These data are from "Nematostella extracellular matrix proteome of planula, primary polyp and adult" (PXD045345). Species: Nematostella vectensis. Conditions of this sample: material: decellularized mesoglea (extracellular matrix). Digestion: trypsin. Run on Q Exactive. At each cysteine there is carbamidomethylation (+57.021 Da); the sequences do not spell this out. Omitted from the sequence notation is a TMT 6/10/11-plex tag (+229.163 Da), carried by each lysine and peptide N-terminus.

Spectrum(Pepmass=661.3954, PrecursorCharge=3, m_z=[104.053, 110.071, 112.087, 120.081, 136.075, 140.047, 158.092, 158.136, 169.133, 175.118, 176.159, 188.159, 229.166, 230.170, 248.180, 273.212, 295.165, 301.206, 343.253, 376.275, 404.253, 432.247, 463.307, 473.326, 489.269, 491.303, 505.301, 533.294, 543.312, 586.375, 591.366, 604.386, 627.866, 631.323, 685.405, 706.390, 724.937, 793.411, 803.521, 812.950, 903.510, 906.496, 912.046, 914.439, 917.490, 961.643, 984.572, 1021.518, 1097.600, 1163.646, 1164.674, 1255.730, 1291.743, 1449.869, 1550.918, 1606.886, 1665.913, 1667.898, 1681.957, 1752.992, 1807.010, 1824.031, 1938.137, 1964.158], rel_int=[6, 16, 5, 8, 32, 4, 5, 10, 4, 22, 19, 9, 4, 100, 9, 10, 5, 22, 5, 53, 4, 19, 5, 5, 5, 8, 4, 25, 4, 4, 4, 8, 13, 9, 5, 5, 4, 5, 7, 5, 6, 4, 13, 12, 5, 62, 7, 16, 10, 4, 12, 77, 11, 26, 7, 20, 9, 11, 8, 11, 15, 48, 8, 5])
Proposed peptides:
1) AMTPYIDKLDK: 90%
Modified residues: only the fixed ones
Theoretical neutral mass: 1981.1527 Da
Precursor error: +5.9 ppm
Share of listed intensity explained: 49%
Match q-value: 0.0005
Species: Nematostella vectensis
Precursor neutral mass: 1981.164 Da
Peak identities: 104.05 [Imm-M], 136.08 [Imm-Y], 230.17 [intact tag], 273.21 [a1], 301.21 [b1], 376.28 [y1], 404.25 [a2], 432.25 [b2], 491.30 [y2], 505.30 [a3], 533.29 [b3], 586.38 [y3-H2O], 604.39 [y3], 793.41 [b5], 906.50 [b6], 961.64 [y4], 1021.52 [b7], 1449.87 [y8], 1550.92 [y9], 1606.89 [b10], 1681.96 [y10]